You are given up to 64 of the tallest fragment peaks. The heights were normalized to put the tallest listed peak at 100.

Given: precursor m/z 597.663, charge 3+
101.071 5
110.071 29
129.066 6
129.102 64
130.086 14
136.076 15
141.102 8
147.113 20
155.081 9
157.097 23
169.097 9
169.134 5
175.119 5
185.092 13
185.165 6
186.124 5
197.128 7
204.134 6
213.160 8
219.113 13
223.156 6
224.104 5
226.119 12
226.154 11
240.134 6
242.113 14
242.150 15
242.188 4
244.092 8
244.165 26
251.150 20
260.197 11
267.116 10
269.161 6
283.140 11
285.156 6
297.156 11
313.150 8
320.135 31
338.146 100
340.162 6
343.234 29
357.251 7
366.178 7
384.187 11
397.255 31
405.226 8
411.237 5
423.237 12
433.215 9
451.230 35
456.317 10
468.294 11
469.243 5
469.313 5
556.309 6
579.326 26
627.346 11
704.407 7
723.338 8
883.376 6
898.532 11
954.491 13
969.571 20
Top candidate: SPGAAPANGVAADQKLPVK
ID confidence: very strong
Elemental formula: C78H131N23O25
Calculated mass: 1789.9686 Da
Share of listed intensity explained: 38%
Bonds covered: 10 of 18
From protein: Translation initiation factor 4B (NCU00457, Q7RXY7)
Location: 431-449
Taxon: Neurospora crassa
Precursor neutral mass: 1789.967 Da
Peak identities: {"101.071": "immonium Q", "129.102": "y1-H2O", "130.086": "y1-NH3", "147.113": "y1", "157.097": "a2", "185.092": "b2", "224.104": "b3-H2O", "226.119": "internal-PGA", "240.134": "internal-AAP", "242.113": "b3", "242.150": "internal-VAA", "283.140": "internal-PAN", "285.156": "a4", "297.156": "internal-PGAA", "313.150": "b4", "340.162": "internal-PANG", "343.234": "y3", "366.178": "b5-H2O", "384.187": "b5", "456.317": "y4", "704.407": "y14²⁺", "723.338": "b9", "898.532": "y8", "969.571": "y9"}

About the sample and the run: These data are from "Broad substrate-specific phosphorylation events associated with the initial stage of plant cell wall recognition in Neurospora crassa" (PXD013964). Sample from Neurospora crassa. Conditions of this sample: strain: FGSC 2489; genotype: wild type; medium: Vogel's salts, pre-grown on 2% sucrose; treatment: glucomannodextrins; dose: 2 mM; time: 2 minute. Proteolytic enzyme: trypsin. MS used: Q Exactive.